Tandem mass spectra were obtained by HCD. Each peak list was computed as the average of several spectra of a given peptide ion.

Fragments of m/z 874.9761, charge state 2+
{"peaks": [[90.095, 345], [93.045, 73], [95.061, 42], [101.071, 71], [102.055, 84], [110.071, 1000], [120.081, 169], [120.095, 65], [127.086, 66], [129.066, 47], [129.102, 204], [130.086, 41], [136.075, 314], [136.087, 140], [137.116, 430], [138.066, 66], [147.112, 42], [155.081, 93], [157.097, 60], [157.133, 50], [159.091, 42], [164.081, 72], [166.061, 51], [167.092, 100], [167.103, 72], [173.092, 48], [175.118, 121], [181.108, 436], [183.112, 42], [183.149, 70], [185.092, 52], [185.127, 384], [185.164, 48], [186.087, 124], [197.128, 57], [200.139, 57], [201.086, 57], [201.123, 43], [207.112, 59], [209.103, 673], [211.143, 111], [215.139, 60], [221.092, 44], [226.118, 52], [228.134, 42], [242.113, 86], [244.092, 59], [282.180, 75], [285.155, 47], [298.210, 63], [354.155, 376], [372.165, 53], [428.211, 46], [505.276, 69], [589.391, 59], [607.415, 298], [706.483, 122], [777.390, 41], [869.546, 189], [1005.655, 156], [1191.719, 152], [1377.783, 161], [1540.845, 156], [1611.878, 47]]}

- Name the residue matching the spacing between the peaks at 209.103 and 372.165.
  It works out to 163.062, which fits tyrosine (Y) (residue mass 163.063).

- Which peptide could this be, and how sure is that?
  HAYGEGEK(+8.01)YVPLVLR(+10.01)
Probability: 0.99

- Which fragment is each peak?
  102.055: imm(E)
110.071: imm(H)
136.075: imm(Y)
181.108: a2+
183.149: int. PL-CO
185.127: y1+
197.128: int. VP
209.103: b2+
211.143: int. PL
221.092: int. YG
244.092: int. GEG
298.210: y2+
354.155: b3-H2O+
372.165: b3+
607.415: y5+
706.483: y6+
869.546: y7+
1005.655: y8+
1191.719: y10+
1377.783: y12+
1540.845: y13+
1611.878: y14+

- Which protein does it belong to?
  N-methyl-L-tryptophan oxidase (solA, P40874), residues 52 to 66.